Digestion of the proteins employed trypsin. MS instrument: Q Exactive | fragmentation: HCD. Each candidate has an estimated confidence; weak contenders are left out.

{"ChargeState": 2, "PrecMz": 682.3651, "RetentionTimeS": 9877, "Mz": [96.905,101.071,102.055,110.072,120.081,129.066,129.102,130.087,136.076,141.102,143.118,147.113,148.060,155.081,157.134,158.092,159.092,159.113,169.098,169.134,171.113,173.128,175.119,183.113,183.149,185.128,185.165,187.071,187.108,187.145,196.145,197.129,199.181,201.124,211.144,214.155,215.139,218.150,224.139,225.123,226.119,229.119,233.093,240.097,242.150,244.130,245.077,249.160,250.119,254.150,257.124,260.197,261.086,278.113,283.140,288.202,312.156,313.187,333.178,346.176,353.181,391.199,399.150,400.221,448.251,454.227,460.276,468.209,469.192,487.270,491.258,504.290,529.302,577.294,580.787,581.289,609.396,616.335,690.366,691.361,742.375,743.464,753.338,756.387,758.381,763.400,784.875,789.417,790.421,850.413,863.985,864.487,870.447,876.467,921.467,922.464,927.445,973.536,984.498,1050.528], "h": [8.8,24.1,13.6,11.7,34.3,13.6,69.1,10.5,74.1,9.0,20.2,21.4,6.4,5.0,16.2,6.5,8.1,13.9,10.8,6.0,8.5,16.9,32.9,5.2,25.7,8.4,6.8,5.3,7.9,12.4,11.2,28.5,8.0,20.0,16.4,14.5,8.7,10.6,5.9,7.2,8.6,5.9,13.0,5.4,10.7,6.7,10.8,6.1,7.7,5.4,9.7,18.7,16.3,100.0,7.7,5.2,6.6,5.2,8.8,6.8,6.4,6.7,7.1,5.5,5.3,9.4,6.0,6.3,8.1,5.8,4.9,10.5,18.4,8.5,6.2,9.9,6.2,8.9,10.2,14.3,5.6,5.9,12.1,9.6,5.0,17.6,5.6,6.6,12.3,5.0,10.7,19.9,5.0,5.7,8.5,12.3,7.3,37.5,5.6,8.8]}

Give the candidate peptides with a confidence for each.
YNLPIFSPVN(+0.98)AK [0.98]

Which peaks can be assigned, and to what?
imm F: 120.081
y1-H2O: 129.102
y1-NH3: 130.087
imm Y: 136.076
y1: 147.113
y2-NH3: 201.124
y2: 218.150
a2: 250.119
b2-NH3: 261.086
b2: 278.113
int PVN(+0.98): 312.156
y3: 333.178
b3: 391.199
y9^2+: 487.270
y5: 529.302
y6: 616.335
y7: 763.400
y9: 973.536

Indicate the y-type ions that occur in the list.
y1, y2, y3, y5, y6, y7 and y9.

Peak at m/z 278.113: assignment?
m/z 278.113 is identified as b2, representing the first 2 residues (YN), charge 1+.